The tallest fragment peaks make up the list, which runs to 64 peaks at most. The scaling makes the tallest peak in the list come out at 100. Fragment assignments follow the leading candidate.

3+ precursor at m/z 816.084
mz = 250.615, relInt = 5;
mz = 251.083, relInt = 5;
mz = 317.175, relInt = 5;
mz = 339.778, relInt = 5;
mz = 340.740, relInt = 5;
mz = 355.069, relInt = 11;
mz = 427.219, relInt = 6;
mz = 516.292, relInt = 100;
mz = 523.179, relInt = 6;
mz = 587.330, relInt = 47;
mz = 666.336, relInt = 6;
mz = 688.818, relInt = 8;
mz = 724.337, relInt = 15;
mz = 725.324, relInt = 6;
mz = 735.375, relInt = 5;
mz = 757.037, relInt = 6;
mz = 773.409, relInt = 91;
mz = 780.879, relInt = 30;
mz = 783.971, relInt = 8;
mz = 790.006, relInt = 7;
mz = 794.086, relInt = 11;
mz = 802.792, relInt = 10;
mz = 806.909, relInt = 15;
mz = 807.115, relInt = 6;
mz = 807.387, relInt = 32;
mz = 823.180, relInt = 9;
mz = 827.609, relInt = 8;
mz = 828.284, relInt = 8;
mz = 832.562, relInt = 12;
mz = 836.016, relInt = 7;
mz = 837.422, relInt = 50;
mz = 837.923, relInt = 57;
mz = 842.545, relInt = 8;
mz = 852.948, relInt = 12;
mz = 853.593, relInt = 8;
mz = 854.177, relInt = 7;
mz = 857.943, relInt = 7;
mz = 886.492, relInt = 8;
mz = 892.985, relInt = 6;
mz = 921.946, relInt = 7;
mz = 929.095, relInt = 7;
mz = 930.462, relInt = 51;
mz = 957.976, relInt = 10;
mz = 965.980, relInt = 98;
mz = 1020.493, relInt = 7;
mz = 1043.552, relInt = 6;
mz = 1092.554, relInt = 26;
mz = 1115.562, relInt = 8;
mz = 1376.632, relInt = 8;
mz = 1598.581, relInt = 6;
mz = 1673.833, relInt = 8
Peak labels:
516.292: y4
587.330: y5
773.409: y6
886.492: y7
427.219: b4
1376.632: b13
1673.833: b16
1092.554: b20^2+
Putative peptide: DTPLYTDNTANGIALLWAPRPF
P(correct): 90%
Modified residues: none | Elemental formula: C113H168N28O33 | Bond coverage: 7 of 21 | Cleavage: one end was not made by the enzyme

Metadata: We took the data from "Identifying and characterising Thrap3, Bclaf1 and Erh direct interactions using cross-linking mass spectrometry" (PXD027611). This sample is of Mus musculus origin. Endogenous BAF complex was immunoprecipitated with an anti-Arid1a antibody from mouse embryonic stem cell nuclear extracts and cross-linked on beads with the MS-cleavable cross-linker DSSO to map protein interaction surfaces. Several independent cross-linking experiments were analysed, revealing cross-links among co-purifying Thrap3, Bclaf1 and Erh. Sample details: strain: mouse embryonic stem cells; material: nuclear extract; treatment: DSSO cross-linking; extract: anti-ARID1A immunoprecipitation, high-pH reversed-phase fractionated. Digestion of the proteins employed trypsin. Instrument used: Orbitrap Fusion Lumos. Fragmentation used: CID.